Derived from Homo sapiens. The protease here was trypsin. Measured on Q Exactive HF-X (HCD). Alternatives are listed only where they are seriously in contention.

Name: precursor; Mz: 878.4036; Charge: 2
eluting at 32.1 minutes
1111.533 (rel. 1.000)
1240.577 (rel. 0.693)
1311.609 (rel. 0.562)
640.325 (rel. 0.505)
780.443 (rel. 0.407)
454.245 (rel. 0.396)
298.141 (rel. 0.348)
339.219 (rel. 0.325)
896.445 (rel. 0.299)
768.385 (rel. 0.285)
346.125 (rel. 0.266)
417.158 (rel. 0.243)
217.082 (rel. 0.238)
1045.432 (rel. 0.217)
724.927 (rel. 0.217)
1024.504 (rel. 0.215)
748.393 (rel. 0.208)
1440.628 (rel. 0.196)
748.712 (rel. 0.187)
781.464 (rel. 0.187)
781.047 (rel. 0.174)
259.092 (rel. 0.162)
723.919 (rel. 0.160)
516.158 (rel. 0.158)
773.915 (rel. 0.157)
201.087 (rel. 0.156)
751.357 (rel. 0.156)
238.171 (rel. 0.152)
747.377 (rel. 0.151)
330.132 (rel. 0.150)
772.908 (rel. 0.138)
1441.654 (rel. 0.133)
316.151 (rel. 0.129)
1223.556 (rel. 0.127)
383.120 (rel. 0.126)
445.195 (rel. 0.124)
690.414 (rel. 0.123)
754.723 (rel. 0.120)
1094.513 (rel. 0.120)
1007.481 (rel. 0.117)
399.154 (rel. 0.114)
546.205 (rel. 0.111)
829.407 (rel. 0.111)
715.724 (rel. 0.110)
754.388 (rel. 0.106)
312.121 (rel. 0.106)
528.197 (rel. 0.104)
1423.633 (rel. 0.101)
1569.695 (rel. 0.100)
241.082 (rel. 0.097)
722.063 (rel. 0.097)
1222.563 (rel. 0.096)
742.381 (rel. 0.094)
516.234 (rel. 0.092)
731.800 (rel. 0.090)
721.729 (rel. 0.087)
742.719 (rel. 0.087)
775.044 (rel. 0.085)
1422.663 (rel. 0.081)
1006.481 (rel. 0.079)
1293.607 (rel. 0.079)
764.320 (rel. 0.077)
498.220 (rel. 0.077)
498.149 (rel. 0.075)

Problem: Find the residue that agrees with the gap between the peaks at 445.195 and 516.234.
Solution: The gap equals 71.039 and corresponds to alanine (A), which has a residue mass of 71.037.

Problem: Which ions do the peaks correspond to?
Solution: y2 238.171 | y3 339.219 | y4 454.245 | y5 640.325 | y6 768.385 | y7 896.445 | y8 1024.504 | y9 1111.533 | y10 1240.577 | y11 1311.609 | y13 1569.695 | b3 316.151 | b4 445.195 | b5 516.234 | y6-NH3 751.357 | y8-H2O 1006.481 | y8-NH3 1007.481 | y9-NH3 1094.513 | y10-H2O 1222.563 | y10-NH3 1223.556 | y11-H2O 1293.607 | y12-NH3 1423.633 | b3-H2O 298.141 | b5-H2O 498.220 | internal-EA 201.087 | internal-SE 217.082 | internal-EE-H2O 241.082 | internal-EE 259.092 | internal-EEA-H2O 312.121 | internal-EEA 330.132 | internal-SEE 346.125

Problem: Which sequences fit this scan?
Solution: VSEEAESQQQWDTSK(+4)
Confidence: 99%
Next best: none